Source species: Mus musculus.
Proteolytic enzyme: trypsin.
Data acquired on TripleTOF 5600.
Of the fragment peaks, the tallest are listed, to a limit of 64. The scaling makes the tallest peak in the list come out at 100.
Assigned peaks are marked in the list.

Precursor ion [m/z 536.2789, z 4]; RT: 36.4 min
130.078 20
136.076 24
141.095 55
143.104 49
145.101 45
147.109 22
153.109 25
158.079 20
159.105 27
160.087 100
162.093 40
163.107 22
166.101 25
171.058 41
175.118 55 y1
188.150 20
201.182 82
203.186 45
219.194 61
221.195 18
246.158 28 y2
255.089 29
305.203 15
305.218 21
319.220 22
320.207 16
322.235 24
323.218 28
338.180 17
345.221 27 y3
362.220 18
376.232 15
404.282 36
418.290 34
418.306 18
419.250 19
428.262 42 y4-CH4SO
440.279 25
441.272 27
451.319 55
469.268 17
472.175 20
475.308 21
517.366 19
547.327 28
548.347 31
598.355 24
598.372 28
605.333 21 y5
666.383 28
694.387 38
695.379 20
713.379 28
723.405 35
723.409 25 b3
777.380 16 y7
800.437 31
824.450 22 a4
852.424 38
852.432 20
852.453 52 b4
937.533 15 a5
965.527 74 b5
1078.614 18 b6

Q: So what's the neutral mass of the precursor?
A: Applying (m/z − 1.00728) × 4 yields 2141.086 Da.

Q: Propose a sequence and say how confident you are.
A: {"[+304.2054]-RFDEILEASDGIM[+15.9949]VAR": "near certain, 99%"}

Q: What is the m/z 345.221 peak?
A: mz=345.221; ion=y3; description=the last 3 residues (VAR), charge 1+